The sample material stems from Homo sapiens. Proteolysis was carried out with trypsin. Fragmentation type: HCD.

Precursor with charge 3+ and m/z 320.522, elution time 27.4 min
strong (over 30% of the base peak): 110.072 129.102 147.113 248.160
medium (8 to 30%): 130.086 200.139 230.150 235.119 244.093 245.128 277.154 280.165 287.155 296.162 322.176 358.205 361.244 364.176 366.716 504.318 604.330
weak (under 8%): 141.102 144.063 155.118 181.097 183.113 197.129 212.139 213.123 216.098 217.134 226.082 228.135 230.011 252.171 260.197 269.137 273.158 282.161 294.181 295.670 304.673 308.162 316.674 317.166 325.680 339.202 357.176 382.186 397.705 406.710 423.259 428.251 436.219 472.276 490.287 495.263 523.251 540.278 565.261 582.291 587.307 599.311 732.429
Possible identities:
* NLKNEITK [99%]
Mods: none | Molecular formula: C41H74N12O14 | Theoretical neutral mass: 958.5447 Da | Intensity explained: 59% | Bonds covered: 7 of 7 | Source protein: Coatomer subunit alpha (COPA, P53621) | Taxon: Homo sapiens
Marked peaks:
y1 147.113
y2 248.160
y3 361.244
y4 490.287
y5 604.330
y6 732.429
y6²⁺ 366.716
y7²⁺ 423.259
b2 228.135
b5 599.311
y1-H2O 129.102
y1-NH3 130.086
y2-H2O 230.150
y4-H2O 472.276
y5-NH3 587.307
y6-NH3²⁺ 358.205
b3-NH3 339.202
b5-NH3 582.291
a2 200.139
int. NE-CO 216.098
int. NE-H2O 226.082
int. NE 244.093
int. NEI 357.176